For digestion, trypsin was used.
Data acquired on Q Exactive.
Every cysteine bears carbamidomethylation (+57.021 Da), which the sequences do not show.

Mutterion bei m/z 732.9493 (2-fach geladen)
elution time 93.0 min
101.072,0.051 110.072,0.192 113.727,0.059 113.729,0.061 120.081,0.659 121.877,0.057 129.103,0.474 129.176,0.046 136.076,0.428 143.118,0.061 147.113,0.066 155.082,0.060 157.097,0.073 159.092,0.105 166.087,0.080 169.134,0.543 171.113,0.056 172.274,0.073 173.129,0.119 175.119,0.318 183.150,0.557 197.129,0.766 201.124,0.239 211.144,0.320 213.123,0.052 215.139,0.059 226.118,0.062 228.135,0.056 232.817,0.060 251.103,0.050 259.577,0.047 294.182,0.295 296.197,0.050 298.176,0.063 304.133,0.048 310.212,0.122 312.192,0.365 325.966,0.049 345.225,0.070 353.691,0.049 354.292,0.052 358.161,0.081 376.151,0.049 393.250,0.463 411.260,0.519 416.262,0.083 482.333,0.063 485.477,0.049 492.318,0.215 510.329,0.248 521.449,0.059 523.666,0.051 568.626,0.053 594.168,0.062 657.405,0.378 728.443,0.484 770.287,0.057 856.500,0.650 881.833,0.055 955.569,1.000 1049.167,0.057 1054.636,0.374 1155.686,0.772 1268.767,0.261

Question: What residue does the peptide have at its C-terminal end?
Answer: Arginine (R)

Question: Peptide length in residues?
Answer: Number of residues: 14.

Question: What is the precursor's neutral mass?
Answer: 1463.884 Da. Working: subtract the proton mass 1.00728 from the m/z, then multiply by 2.

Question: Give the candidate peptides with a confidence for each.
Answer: VPITVVQALQAAVR - confident

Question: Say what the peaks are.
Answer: y1 = 175.12; y3 = 345.23; y4 = 416.26; y6 = 657.41; y7 = 728.44; y8 = 856.50; y9 = 955.57; y10 = 1054.64; y11 = 1155.69; y12 = 1268.77; b2 = 197.13; b3 = 310.21; b4 = 411.26; b5 = 510.33; b4-H2O = 393.25; b5-H2O = 492.32; a2 = 169.13; a5 = 482.33; int(AV-CO) = 143.12; int(AV) = 171.11; int(TV-CO) = 173.13; int(PI-CO) = 183.15; int(TV) = 201.12; int(PI) = 211.14; int(IT) = 215.14; int(VQ) = 228.14; int(PIT-H2O) = 294.18; int(PIT) = 312.19; imm(Q) = 101.07

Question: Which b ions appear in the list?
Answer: b2, b3, b4 and b5.

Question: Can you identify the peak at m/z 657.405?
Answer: At m/z 657.405: y6, corresponding to the last 6 residues (LQAAVR), charge 1+.

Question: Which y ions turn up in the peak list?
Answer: y1, y3, y4, y6, y7, y8, y9, y10, y11 and y12.

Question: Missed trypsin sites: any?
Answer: The peptide contains none.